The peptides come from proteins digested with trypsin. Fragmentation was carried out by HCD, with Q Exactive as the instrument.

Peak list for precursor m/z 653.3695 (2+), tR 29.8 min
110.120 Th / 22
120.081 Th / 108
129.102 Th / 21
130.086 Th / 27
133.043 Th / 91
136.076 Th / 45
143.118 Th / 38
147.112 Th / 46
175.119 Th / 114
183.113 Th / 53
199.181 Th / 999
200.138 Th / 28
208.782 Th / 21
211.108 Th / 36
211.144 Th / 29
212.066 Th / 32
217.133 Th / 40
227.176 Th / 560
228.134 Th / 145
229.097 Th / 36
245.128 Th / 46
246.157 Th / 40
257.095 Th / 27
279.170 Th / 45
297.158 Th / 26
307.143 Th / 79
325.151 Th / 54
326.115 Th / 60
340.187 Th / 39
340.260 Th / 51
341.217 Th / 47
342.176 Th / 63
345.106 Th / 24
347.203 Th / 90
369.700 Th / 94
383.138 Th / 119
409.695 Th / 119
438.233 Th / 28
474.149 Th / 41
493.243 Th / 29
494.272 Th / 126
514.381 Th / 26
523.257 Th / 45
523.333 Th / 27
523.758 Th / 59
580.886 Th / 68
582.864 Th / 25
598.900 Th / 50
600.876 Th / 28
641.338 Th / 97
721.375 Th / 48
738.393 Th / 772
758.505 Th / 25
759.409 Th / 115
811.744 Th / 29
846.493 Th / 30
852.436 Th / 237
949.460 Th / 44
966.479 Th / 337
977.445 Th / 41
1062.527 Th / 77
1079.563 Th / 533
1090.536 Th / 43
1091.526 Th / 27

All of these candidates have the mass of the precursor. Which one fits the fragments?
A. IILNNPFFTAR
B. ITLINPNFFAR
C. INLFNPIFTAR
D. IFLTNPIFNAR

A fits best. Totals of matched b and y ions: 12 for A, 2 for B, 6 for C and 2 for D.

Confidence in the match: 99%
Fragment annotation: imm. F 120.08, y1+ 175.12, a2+ 199.18, internal LN-CO 200.14, internal PF-CO 217.13, b2+ 227.18, internal LN 228.13, internal PF 245.13, y2+ 246.16, b3+ 340.26, internal ILN 341.22, internal LNN 342.18, y3+ 347.20, y6++ 369.70, internal PFFT 493.24, y4+ 494.27, y5+ 641.34, y6+ 738.39, y7+ 852.44, y8-NH3+ 949.46, y8+ 966.48, y9-NH3+ 1062.53, y9+ 1079.56